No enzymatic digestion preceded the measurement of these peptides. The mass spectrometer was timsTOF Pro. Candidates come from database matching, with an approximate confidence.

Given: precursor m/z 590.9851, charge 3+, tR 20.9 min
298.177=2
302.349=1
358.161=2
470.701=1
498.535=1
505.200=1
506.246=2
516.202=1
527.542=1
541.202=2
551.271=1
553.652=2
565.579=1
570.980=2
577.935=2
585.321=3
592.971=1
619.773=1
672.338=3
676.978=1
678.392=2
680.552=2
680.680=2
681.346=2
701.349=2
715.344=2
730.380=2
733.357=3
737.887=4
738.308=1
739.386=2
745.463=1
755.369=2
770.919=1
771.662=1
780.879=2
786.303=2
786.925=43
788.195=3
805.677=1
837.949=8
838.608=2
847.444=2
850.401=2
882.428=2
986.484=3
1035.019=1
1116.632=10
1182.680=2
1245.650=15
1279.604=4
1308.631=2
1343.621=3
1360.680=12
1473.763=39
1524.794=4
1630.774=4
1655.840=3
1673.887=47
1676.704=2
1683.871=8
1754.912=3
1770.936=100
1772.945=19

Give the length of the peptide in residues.
15 amino acid residues.

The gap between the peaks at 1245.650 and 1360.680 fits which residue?
A gap of 115.030 fits aspartate (D), residue mass 115.027.

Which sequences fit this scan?
PTVIDEIRNGPYRQL (probable)

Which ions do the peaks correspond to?
b3 = 298.177 | int. IDE = 358.161 | precursor-NH3+++ = 585.321 | y11-NH3++ = 672.338 | y13++ = 786.925 | y7 = 847.444 | y9 = 1116.632 | y10 = 1245.650 | y11 = 1360.680 | y12 = 1473.763 | y14 = 1673.887 | precursor = 1770.936

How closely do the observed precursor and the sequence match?
Using the theoretical m/z of 590.9881, one obtains an error of -5.1 ppm.